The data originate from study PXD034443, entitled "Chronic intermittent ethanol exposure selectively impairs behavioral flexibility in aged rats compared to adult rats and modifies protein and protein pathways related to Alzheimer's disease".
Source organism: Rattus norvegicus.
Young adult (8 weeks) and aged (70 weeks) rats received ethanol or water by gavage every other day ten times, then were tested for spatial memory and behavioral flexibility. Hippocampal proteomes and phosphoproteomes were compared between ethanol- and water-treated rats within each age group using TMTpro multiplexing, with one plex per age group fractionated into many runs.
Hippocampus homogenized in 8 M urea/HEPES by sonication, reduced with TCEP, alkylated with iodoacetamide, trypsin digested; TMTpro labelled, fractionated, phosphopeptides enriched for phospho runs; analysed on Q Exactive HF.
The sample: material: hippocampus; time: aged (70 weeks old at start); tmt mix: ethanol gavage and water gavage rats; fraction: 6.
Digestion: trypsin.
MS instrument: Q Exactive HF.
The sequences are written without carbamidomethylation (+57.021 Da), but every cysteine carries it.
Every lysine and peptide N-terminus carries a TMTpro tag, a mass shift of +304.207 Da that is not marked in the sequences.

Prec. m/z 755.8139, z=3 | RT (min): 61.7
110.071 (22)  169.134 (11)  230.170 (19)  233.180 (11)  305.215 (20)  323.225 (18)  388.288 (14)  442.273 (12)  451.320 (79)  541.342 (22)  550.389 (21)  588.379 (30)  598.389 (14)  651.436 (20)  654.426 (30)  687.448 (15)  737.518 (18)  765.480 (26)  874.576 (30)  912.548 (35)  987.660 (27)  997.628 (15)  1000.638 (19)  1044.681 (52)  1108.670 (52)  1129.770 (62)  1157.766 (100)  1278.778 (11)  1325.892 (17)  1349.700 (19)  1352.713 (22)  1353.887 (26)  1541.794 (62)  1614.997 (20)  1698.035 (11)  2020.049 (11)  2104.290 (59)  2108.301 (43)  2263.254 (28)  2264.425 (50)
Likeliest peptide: KHLGLPVFNTVK [very strong, 99%]
Modified residues: only the fixed ones; Elemental formula: C88[13C]21H180N20[15N]6O24; Theoretical neutral mass: 2264.4190 Da; Bond coverage: 10 of 11; Protein match: Succinate--CoA ligase [ADP/GDP-forming] subunit alpha, mitochondrial (Suclg1, P13086); Location: 94-105; Organism: Rattus norvegicus
Peak annotations: {"y1": 451.320, "y2": 550.389, "y3": 651.436, "y4": 765.480, "y5": 912.548, "y7": 1108.670, "y9": 1278.778, "b1": 737.518, "b2": 874.576, "b3": 987.660, "b4": 1044.681, "b5": 1157.766, "b7": 1353.887, "b9": 1614.997, "b10-H2O": 1698.035, "a5": 1129.770, "a7": 1325.892, "immonium H": 110.071, "tag ion": 305.215}